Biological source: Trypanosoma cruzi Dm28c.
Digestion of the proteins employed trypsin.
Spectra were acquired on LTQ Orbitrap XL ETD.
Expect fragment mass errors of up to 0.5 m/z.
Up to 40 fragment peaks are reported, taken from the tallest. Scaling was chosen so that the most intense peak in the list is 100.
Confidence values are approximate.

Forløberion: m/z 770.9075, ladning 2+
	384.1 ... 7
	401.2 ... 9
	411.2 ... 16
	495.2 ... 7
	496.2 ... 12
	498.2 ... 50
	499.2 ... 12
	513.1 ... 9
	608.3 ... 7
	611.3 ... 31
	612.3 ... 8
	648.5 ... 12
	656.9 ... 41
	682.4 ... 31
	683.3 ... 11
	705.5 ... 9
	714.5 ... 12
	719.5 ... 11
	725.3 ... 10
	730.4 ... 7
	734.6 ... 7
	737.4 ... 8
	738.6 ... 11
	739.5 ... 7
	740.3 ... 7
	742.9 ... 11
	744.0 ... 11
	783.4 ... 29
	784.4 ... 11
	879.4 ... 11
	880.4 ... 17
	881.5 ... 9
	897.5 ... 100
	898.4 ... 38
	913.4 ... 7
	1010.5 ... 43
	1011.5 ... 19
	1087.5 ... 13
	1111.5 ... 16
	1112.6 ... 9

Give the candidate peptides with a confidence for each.
1. IDNSTINTALSHVR [confident]

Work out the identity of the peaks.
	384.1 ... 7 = none
	401.2 ... 9 = none
	411.2 ... 16 = y3
	495.2 ... 7 = none
	496.2 ... 12 = none
	498.2 ... 50 = y4
	499.2 ... 12 = y4 13C
	513.1 ... 9 = b5-H2O
	608.3 ... 7 = none
	611.3 ... 31 = y5
	612.3 ... 8 = y5 13C
	648.5 ... 12 = none
	656.9 ... 41 = y12++
	682.4 ... 31 = y6
	683.3 ... 11 = y6 13C
	705.5 ... 9 = none
	714.5 ... 12 = y13++
	719.5 ... 11 = none
	725.3 ... 10 = none
	730.4 ... 7 = a7
	734.6 ... 7 = none
	737.4 ... 8 = none
	738.6 ... 11 = none
	739.5 ... 7 = none
	740.3 ... 7 = none
	742.9 ... 11 = none
	744.0 ... 11 = none
	783.4 ... 29 = y7
	784.4 ... 11 = y7 13C
	879.4 ... 11 = y8-H2O
	880.4 ... 17 = y8-NH3
	881.5 ... 9 = y8-NH3 13C
	897.5 ... 100 = y8
	898.4 ... 38 = y8 13C
	913.4 ... 7 = b9-NH3
	1010.5 ... 43 = y9
	1011.5 ... 19 = y9 13C
	1087.5 ... 13 = none
	1111.5 ... 16 = y10
	1112.6 ... 9 = y10 13C

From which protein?
Large ribosomal subunit protein uL6 alpha-beta domain-containing protein (ECC02_000339, A0A7J6YML0), residues 93 to 106 (shared; other genes: 3).

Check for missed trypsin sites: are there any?
Count: 0.

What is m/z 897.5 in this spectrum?
You are looking at y8 at m/z 897.5, which corresponds to the last 8 residues (NTALSHVR), charge 1+.